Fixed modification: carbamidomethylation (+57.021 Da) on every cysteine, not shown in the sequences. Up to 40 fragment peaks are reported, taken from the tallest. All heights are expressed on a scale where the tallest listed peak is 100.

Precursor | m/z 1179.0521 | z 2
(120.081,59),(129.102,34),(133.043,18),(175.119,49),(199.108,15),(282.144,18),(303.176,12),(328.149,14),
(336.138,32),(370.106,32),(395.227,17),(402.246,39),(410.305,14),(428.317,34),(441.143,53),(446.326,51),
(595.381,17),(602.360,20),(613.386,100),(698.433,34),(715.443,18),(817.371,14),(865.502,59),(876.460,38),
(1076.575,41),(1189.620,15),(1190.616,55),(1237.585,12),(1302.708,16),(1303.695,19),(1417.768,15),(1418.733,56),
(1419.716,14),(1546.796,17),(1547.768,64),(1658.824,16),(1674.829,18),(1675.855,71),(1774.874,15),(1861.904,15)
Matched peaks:
175.119 y1
303.176 y2
402.246 y3
602.360 y5
715.443 y6
1190.616 y10
1303.695 y11
1418.733 y12
1547.768 y13
1675.855 y14
1774.874 y15
1861.904 y16
336.138 b3
1658.824 y14-NH3
120.081 immonium F
133.043 immonium C(cam)
Suggested sequence: MGFCSVQEDIN[Deamidated]SLCLTVVQR
Chance of being right: 98%
Mods: deamidation on N11; Elemental formula: C98H161N27O34S3; Precursor mass error: +1.5 ppm; Matched intensity: 45%; Backbone bonds with an ion: 13 of 19; Protein's organism: Homo sapiens; Measured neutral mass: 2356.090 Da; Order not fixed by the main ion series: M1-F3, N11-C14, T16-V17

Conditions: In terms of species, the sample is from Homo sapiens. Digestion: trypsin. Acquired with HCD fragmentation.